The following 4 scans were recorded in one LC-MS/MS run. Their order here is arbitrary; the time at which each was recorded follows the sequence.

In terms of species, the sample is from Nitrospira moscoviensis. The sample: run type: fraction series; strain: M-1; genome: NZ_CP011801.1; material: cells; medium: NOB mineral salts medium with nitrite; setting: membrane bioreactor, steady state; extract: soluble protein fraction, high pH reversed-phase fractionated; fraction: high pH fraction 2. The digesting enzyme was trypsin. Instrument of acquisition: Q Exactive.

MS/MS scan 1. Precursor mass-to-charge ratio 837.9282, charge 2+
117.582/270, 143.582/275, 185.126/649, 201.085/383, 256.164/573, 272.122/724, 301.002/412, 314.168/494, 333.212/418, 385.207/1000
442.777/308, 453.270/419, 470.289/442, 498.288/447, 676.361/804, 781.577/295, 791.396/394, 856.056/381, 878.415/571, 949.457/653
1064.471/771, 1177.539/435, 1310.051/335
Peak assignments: 333.212 y3, 676.361 y7, 791.396 y8, 878.415 y9, 949.457 y10, 1064.471 y11, 185.126 b2, 256.164 b3, 385.207 b4, 498.288 b5, 201.085 int. AE, 272.122 int. AAE, 314.168 int. AEL
Possible peptides:
  LAAELLDASN(+0.98)NTGASVK: highly likely, 95%
Recorded at 55.1 min

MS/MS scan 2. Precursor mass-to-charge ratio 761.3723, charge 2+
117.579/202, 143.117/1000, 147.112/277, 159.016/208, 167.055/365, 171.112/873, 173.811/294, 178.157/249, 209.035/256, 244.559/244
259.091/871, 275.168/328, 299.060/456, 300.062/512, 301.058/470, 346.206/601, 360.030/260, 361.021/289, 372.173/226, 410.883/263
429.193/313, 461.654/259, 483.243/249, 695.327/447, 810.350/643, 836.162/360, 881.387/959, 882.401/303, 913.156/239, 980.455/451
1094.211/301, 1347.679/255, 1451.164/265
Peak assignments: 147.112 y1, 275.168 y3, 346.206 y4, 695.327 y7, 810.350 y8, 881.387 y9, 980.455 y10, 171.112 b2, 429.193 b4, 143.117 a2, 259.091 int. EE, 372.173 int. EEL
Possible peptides:
  AVEELVAN(+0.98)SFDAGAK: almost certain, 99%
Recorded at 55.8 min

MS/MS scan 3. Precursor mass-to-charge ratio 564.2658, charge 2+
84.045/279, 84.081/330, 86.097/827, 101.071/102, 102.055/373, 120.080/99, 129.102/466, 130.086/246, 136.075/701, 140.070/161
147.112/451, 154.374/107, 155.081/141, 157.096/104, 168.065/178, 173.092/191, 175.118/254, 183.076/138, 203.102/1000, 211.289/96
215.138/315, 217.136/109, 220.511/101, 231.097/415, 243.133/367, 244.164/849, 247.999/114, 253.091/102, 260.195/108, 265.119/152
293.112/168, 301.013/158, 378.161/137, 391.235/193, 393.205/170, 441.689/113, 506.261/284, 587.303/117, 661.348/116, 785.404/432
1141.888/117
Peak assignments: 147.112 y1, 260.195 y2, 391.235 y3, 506.261 y4, 231.097 b2, 129.102 y1-18, 130.086 y1-17, 203.102 a2, 378.161 int. YVD, 84.045 E-18 immonium, 84.081 K-17 immonium, 86.097 L/I immonium, 102.055 E immonium, 136.075 Y immonium
Possible peptides:
  TEEYVDMIK: almost certain, 99%
Recorded at 48.3 min

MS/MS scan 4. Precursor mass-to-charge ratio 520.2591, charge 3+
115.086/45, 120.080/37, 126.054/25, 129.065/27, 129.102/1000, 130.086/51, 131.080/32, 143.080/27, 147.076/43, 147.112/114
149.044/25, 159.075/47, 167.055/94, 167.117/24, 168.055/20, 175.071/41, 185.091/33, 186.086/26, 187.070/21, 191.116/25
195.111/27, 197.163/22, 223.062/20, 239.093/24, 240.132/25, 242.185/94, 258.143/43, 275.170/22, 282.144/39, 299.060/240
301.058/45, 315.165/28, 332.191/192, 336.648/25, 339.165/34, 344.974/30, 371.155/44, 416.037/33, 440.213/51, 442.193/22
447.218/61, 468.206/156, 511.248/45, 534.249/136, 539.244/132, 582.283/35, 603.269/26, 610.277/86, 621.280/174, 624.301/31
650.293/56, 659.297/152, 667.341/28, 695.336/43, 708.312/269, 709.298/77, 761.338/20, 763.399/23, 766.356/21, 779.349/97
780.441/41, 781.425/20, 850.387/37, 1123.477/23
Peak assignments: 147.112 y1, 275.170 y2, 332.191 y3, 447.218 y4, 534.249 y5, 621.280 y6, 708.312 y7, 779.349 y8, 850.387 y9, 1123.477 y12, 659.297 y14^2, 242.185 b2, 129.102 y1-18, 130.086 y1-17, 258.143 y2-17, 315.165 y3-17, 603.269 y6-18, 761.338 y8-18, 650.293 y14-18^2, 763.399 b8-17, 282.144 int. PPS, 339.165 int. PPSG, 371.155 int. PSGE, 442.193 int. PSGEA, 468.206 int. PPSGE, 539.244 int. PPSGEA
Possible peptides:
  LKPPSGEAASSSN(+0.98)GQK: almost certain, 99%
Recorded at 15.3 min